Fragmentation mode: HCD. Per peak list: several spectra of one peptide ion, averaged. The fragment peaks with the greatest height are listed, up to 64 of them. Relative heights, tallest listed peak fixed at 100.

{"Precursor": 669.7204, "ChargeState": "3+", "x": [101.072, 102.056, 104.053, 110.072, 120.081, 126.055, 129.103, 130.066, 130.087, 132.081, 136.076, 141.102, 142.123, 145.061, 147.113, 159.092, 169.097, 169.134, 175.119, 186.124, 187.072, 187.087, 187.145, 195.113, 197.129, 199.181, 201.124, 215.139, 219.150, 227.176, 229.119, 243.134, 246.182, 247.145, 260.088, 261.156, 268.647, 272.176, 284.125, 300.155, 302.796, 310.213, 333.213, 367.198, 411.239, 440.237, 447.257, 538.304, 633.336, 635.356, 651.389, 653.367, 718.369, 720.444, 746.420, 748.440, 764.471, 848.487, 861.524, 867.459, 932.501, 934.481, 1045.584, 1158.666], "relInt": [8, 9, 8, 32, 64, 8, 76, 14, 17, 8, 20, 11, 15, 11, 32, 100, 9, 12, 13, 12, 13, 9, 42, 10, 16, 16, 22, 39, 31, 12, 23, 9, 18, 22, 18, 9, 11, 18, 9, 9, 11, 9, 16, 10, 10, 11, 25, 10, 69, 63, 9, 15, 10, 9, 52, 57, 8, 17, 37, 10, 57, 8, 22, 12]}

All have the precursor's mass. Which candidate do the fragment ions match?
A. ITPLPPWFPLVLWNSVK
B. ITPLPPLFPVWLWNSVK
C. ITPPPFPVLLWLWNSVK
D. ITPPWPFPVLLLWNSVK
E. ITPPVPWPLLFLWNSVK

Choose C, ITPPPFPVLLWLWNSVK. Match counts for b and y ions: 8 for A, 9 for B, 12 for C, 8 for D and 8 for E.

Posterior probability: 99%
Fragment assignments:
ion	m/z
imm(F)	120.081
y1-H2O	129.103
y1-NH3	130.087
y1	147.113
imm(W)	159.092
a2	187.145
PP internal	195.113
b2-H2O	197.129
LL-CO internal	199.181
b2	215.139
LL internal	227.176
y2	246.182
PVL internal	310.213
y3	333.213
y4	447.257
PPFPV internal	538.304
y5	633.336
b6-H2O	635.356
PPFPVL internal	651.389
b6	653.367
y6	746.420
y14++	848.487
y7	932.501
y8	1045.584
y9	1158.666